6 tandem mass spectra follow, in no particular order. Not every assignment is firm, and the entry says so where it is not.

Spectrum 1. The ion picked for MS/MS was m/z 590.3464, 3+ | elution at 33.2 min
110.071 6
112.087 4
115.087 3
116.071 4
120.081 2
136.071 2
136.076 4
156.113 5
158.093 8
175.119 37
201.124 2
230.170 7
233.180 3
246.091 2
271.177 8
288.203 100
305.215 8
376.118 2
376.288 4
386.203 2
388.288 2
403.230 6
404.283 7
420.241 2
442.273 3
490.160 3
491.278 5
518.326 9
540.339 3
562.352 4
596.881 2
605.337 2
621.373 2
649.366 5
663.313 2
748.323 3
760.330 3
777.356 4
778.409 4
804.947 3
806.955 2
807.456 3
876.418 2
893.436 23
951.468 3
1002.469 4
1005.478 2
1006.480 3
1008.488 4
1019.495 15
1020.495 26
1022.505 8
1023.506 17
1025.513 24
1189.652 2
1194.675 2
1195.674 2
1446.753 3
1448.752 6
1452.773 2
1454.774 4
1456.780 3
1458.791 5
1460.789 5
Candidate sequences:
* [TMTpro]-DK[TMTpro]VQLMAAER (confidence 0.75)
Neutral mass: 1768.017 Da
Peak assignments:
m/z 175.12: y(1) +R
m/z 420.24: b(1) +[TMTpro]-D
m/z 540.34: b(4)^2+ +K[TMTpro]VQ
m/z 596.88: b(5)^2+ +L
m/z 158.09: y(1)-NH3
m/z 112.09: R-NH3 immonium
m/z 305.22: tag ion

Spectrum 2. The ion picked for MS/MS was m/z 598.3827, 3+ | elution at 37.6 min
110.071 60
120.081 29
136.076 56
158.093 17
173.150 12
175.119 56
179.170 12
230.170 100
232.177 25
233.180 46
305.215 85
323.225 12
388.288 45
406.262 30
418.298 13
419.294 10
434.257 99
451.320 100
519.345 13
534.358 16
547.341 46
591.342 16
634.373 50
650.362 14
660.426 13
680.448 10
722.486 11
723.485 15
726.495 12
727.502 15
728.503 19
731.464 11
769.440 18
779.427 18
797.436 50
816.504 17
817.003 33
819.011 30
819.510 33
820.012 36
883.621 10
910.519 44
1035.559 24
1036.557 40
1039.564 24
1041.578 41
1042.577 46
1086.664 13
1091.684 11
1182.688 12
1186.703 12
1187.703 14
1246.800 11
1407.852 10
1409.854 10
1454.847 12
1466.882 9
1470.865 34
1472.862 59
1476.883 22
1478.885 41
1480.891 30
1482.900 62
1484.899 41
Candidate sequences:
* [TMTpro]-EISYLK[TMTpro]K[TMTpro] (confidence 0.99)
Calculated monoisotopic mass: 1792.1280 Da | Protein: Poly [ADP-ribose] polymerase 1 (PARP1, P09874) | Neutral mass: 1792.126 Da | Residues whose order the peaks leave open: none
Peak assignments:
m/z 451.32: y(1) +K[TMTpro]
m/z 883.62: y(2) +K[TMTpro]
m/z 1246.80: y(5) +SYL
m/z 680.45: y(6)^2+ +I
m/z 434.26: b(1) +[TMTpro]-E
m/z 547.34: b(2) +I
m/z 634.37: b(3) +S
m/z 797.44: b(4) +Y
m/z 910.52: b(5) +L
m/z 779.43: b(4)-H2O
m/z 406.26: a(1)
m/z 519.35: a(2)
m/z 769.44: a(4)
m/z 136.08: Y immonium
m/z 305.22: tag ion

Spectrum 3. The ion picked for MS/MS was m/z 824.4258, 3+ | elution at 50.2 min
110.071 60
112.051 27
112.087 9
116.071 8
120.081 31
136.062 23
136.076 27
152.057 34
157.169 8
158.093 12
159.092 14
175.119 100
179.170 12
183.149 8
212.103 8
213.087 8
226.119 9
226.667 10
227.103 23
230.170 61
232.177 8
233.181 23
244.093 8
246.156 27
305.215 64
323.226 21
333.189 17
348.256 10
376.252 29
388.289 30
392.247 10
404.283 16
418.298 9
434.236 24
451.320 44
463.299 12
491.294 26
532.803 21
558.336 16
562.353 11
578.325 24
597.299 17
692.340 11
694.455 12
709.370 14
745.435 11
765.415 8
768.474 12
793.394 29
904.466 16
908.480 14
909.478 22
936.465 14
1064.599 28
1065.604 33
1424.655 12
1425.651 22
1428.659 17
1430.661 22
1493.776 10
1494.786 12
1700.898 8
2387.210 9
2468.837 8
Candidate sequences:
* [TMTpro]-WSMPELM[Oxidation]PDPSADSK[TMTpro]R (confidence 0.90)
Calculated monoisotopic mass: 2470.2482 Da | Protein: Chromodomain-helicase-DNA-binding protein 3 (CHD3, Q12873) | Neutral mass: 2470.256 Da | Residues whose order the peaks leave open: P4-D9, P10-D13, S14-K15
Peak assignments:
m/z 175.12: y(1) +R
m/z 694.46: y(3) +SK[TMTpro]
m/z 1064.60: y(7)
m/z 532.80: y(7)^2+
m/z 491.29: b(1) +[TMTpro]-W
m/z 578.33: b(2) +S
m/z 709.37: b(3) +M
m/z 158.09: y(1)-NH3
m/z 463.30: a(1)
m/z 112.09: R-NH3 immonium
m/z 159.09: W immonium
m/z 305.22: tag ion
m/z 1065.60: y(7) isotope

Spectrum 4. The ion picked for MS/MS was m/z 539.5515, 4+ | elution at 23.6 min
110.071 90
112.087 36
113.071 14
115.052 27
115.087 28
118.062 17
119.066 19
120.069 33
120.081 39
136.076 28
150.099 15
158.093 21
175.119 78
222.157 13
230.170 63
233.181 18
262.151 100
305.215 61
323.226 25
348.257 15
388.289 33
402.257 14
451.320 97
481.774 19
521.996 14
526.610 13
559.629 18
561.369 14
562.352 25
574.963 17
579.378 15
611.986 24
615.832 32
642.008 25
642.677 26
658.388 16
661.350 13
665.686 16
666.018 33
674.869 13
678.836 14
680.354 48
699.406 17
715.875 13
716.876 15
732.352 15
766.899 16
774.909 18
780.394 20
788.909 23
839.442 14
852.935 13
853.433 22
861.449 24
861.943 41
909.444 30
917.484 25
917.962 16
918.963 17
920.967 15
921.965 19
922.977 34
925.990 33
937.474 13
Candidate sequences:
* [TMTpro]-REQLMREEAEQK[TMTpro] (confidence 0.90)
Calculated monoisotopic mass: 2154.1712 Da | Protein: Caprin-1 (CAPRIN1, Q14444) | Neutral mass: 2154.177 Da | Residues whose order the peaks leave open: R1-M5, R6-E10
Peak assignments:
m/z 451.32: y(1) +K[TMTpro]
m/z 579.38: y(2) +Q
m/z 481.77: b(5)^2+
m/z 788.91: b(10)^2+
m/z 852.94: b(11)^2+ +Q
m/z 561.37: y(2)-H2O
m/z 562.35: y(2)-NH3
m/z 774.91: y(10)-NH3^2+
m/z 615.83: b(7)-NH3^2+
m/z 680.35: b(8)-NH3^2+
m/z 715.88: b(9)-NH3^2+
m/z 780.39: b(10)-NH3^2+
m/z 112.09: R-NH3 immonium
m/z 305.22: tag ion
m/z 853.43: b(11)^2+ isotope

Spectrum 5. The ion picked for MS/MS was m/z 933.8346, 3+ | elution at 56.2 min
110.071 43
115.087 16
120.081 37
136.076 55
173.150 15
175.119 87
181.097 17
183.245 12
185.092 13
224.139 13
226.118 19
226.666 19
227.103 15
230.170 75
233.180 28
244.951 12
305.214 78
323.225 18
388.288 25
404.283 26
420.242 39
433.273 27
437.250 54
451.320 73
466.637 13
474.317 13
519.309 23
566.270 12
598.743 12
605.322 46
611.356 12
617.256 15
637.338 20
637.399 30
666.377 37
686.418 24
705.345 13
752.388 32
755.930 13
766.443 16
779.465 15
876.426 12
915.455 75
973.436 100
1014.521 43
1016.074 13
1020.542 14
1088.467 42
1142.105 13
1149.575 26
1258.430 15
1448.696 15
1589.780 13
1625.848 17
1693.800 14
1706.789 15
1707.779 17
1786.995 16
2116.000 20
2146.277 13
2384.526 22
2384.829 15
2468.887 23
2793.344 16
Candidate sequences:
* [TMTpro]-QGDFYVPEMK[TMTpro]ETEWK[TMTpro] (confidence 0.99)
Calculated monoisotopic mass: 2798.4771 Da | Protein: Testis-expressed protein 264 (TEX264, Q9Y6I9) | Neutral mass: 2798.482 Da | Residues whose order the peaks leave open: G2-D3, P7-T12
Peak assignments:
m/z 451.32: y(1) +K[TMTpro]
m/z 637.40: y(2) +W
m/z 766.44: y(3) +E
m/z 433.27: b(1) +[TMTpro]-Q
m/z 605.32: b(3) +GD
m/z 752.39: b(4) +F
m/z 915.46: b(5) +Y
m/z 1014.52: b(6) +V
m/z 1020.54: int(PEMK[TMTpro]ET)
m/z 120.08: F immonium
m/z 136.08: Y immonium
m/z 305.21: tag ion

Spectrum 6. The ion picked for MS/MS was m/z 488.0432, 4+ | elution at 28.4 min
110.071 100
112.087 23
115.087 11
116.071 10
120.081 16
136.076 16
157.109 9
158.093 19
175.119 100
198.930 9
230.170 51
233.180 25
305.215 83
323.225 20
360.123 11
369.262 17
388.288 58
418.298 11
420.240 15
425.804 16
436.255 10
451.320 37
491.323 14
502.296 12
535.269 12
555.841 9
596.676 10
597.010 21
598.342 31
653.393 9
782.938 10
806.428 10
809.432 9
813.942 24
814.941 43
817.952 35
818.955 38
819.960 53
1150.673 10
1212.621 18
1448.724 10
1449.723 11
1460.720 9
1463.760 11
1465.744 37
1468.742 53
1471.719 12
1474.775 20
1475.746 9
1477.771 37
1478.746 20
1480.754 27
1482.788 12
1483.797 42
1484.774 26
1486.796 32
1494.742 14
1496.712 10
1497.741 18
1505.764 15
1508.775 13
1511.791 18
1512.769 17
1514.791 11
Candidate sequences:
* [TMTpro]-K[TMTpro]LMEECK[TMTpro]R (confidence 0.90)
Calculated monoisotopic mass: 1948.1420 Da | Protein: Vesicle-associated membrane protein-associated protein A (VAPA, Q9P0L0) | Neutral mass: 1948.144 Da | Residues whose order the peaks leave open: E5-K7
Peak assignments:
m/z 175.12: y(1) +R
m/z 420.24: y(4)^2+ +ECK[TMTpro]
m/z 369.26: b(1)^2+ +[TMTpro]-K[TMTpro]
m/z 425.80: b(2)^2+ +L
m/z 491.32: b(3)^2+ +M
m/z 555.84: b(4)^2+ +E
m/z 157.11: y(1)-H2O
m/z 158.09: y(1)-NH3
m/z 112.09: R-NH3 immonium
m/z 305.22: tag ion

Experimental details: Species of origin: Homo sapiens. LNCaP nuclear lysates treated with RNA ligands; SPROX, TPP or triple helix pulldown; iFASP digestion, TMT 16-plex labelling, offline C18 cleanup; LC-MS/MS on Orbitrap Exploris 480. Enzyme: trypsin. Instrument = Orbitrap Exploris 480; fragmentation = HCD.